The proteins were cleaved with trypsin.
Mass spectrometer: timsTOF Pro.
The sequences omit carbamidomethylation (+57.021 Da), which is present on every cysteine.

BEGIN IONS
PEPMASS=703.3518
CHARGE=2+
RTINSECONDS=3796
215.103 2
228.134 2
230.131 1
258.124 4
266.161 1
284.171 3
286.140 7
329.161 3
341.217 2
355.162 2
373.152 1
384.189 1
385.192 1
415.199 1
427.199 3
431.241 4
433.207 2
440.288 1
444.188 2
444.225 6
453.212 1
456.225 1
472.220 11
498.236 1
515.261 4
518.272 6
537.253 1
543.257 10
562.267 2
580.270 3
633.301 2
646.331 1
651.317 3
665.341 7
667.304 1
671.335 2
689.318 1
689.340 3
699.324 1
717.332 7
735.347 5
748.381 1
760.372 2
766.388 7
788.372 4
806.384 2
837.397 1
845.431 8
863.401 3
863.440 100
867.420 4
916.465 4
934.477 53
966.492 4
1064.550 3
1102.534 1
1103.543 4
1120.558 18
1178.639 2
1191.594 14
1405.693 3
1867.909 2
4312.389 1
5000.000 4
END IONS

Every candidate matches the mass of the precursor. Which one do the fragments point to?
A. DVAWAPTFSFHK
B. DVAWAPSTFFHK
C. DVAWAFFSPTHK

A. How many b and y ions does each candidate match? 13 for A, 11 for B and 10 for C.

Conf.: near certain, 99%
Annotated peaks:
mz,ion
215.103,b2
230.131,internal-AW-CO
258.124,internal-AW
266.161,y2-H2O
284.171,y2
286.140,b3
329.161,internal-AWA
431.241,y3
433.207,internal-PTFS
444.225,a4
456.225,internal-WAPT
472.220,b4
515.261,a5
518.272,y4
543.257,b5
665.341,y5
717.332,internal-PTFSFH
748.381,y6-H2O
766.388,y6
845.431,y7-H2O
863.440,y7
916.465,y8-H2O
934.477,y8
1120.558,y9
1191.594,y10
1405.693,prec
Apparently also in the isolation window: VQLVVTVVDYDR/2 at m/z 703.39, with b2 228.134, b3 341.217, b4 440.288, y3 453.212, y5 667.304, y7 867.420, y8 966.492, y10 1178.639